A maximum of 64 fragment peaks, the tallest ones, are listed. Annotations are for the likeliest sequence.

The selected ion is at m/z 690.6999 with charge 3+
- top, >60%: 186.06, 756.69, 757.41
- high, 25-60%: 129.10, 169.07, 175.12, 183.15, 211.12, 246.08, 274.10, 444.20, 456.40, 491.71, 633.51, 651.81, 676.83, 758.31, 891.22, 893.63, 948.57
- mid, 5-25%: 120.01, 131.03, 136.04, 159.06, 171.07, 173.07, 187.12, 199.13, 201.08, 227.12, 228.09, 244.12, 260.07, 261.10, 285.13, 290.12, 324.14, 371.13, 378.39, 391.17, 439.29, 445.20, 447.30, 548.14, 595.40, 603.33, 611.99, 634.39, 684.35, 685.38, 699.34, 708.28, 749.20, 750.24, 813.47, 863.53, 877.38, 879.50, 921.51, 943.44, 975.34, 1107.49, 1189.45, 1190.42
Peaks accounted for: 175.12 y1 | 444.20 y4 | 1189.45 y10 | 595.40 y10 2+ | 651.81 y11 2+ | 708.28 y12 2+ | 757.41 y13 2+ | 813.47 y14 2+ | 893.63 y15 2+ | 943.44 y16 2+ | 186.06 b2 | 285.13 b3 | 948.57 b17 2+ | 169.07 b2-NH3 | 863.53 b8-H2O | 159.06 immonium W | 1190.42 y10 isotope
ID: GQVC(cam)LPIISTENWKPATR [99%]
Monoisotopic mass: 2069.0728 Da | Error: +2.4 ppm | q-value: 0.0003 | Protein match: Ubiquitin-conjugating enzyme E2-18 kDa (Ubc10, Q7K738) | Protein positions: 83-100 | Precursor neutral mass: 2069.078 Da

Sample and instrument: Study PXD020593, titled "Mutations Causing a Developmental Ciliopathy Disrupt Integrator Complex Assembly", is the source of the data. Species listed for the study: Drosophila melanogaster and Homo sapiens. Nuclear extracts, anti-FLAG agarose immunoprecipitation, S-Trap digestion with trypsin; nanoLC-MS/MS on C18 PepMap column, Orbitrap Fusion, positive mode top-speed DDA with ion-trap CID MS/MS, label free. Recorded for this sample: strain: S2. The proteins underwent trypsin digestion. MS used: Orbitrap Fusion. MS2 resolution: low (0.5 m/z tolerance).